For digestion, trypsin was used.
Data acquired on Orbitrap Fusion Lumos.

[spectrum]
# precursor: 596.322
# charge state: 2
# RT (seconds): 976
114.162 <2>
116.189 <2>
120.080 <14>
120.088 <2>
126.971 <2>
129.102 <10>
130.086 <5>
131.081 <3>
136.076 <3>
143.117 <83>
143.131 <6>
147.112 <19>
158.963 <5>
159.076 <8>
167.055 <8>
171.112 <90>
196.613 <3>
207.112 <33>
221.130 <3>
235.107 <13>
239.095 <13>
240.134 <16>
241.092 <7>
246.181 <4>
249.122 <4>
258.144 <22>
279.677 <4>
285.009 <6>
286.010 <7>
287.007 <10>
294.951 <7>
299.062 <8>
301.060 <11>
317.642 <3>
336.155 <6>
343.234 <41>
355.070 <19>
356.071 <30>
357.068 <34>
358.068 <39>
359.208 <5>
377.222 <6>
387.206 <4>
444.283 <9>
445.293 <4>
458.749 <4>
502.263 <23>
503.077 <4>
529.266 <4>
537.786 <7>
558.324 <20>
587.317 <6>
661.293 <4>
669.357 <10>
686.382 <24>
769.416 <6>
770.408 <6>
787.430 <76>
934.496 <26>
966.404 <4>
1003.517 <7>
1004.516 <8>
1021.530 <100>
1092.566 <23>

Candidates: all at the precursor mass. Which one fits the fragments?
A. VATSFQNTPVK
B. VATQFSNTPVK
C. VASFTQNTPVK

The answer is C. b and y ion matches: 9 for A, 8 for B and 12 for C.

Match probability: 99%
Peak labels: {"120.080": "immonium F", "129.102": "y1-H2O+", "130.086": "y1-NH3+", "131.081": "int AS-CO", "143.117": "a2+", "147.112": "y1+", "159.076": "int AS", "171.112": "b2+", "207.112": "int SF-CO", "221.130": "int FT-CO", "235.107": "int SF", "240.134": "b3-H2O+", "246.181": "y2+", "249.122": "int FT", "258.144": "b3+", "336.155": "int SFT", "343.234": "y3+", "387.206": "b4-H2O+", "444.283": "y4+", "458.749": "y8-H2O++", "502.263": "y9-H2O++", "537.786": "y10-H2O++", "558.324": "y5+", "587.317": "precursor-H2O++", "669.357": "y6-NH3+", "686.382": "y6+", "769.416": "y7-H2O+", "770.408": "y7-NH3+", "787.430": "y7+", "934.496": "y8+", "1003.517": "y9-H2O+", "1004.516": "y9-H2O+ iso1", "1021.530": "y9+", "1092.566": "y10+"}